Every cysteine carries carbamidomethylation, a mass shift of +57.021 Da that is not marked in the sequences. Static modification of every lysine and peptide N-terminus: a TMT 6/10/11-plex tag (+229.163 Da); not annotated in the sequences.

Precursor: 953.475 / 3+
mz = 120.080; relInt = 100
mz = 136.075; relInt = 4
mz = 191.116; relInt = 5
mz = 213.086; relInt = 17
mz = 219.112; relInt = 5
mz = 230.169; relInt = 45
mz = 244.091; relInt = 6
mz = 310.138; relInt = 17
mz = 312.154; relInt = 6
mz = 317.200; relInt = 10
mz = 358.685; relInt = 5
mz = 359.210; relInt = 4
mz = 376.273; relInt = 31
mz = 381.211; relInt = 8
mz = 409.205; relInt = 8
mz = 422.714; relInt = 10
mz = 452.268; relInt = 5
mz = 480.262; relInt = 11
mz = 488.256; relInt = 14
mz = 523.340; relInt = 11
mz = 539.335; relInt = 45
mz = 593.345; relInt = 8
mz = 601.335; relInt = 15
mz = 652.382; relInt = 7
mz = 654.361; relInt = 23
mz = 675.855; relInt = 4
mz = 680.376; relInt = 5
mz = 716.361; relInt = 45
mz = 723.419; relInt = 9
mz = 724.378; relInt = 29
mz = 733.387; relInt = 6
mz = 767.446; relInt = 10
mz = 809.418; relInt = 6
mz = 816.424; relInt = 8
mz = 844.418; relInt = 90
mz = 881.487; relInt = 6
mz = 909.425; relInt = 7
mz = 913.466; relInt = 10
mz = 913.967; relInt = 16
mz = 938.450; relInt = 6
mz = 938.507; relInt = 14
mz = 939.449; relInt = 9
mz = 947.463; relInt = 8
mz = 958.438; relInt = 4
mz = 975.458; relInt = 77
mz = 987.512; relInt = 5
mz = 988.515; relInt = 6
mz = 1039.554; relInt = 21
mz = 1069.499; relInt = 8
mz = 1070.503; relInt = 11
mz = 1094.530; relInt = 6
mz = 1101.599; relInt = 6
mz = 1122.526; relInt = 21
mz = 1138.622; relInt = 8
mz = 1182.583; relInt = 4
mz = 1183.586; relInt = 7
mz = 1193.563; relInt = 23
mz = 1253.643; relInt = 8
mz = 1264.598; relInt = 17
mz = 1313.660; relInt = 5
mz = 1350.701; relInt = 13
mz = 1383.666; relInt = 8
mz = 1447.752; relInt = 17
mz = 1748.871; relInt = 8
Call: EEIDQMFAAFPPDVTGNLDYK
Reliability: 0.99
Molecular formula: C124[13C]8H198N26[15N]2O40S
Calculated monoisotopic mass: 2857.4250 Da
Matched intensity: 78%
Cleavages seen: 20 of 20
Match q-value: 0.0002
Ions assigned: 376.27 = y1, 539.34 = y2, 654.36 = y3, 767.45 = y4, 881.49 = y5, 938.51 = y6, 1039.55 = y7, 1138.62 = y8, 1253.64 = y9, 1350.70 = y10, 675.86 = y10++, 1447.75 = y11, 724.38 = y11++, 359.21 = b1, 488.26 = b2, 601.34 = b3, 716.36 = b4, 844.42 = b5, 975.46 = b6, 1122.53 = b7, 1193.56 = b8, 1264.60 = b9, 958.44 = b6-NH3, 816.42 = a5, 1094.53 = a7, 947.46 = p-H2O+++, 191.12 = internal FA-CO, 213.09 = internal PD, 219.11 = internal FA, 244.09 = internal DQ, 310.14 = internal PPD, 312.15 = internal PDV, 409.21 = internal PPDV, 120.08 = immonium F, 136.08 = immonium Y, 230.17 = intact tag
Likely interfering peptide: SYLSEEMIAEFK, 2+, precursor 953.00. Ions: 480.26 = b2, 523.34 = y2, 593.35 = b3, 652.38 = y3, 680.38 = b4, 723.42 = y4, 809.42 = b5, 1069.50 = b7, 1182.58 = b8

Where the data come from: Digestion enzyme: trypsin. MS2 fragmentation method: HCD.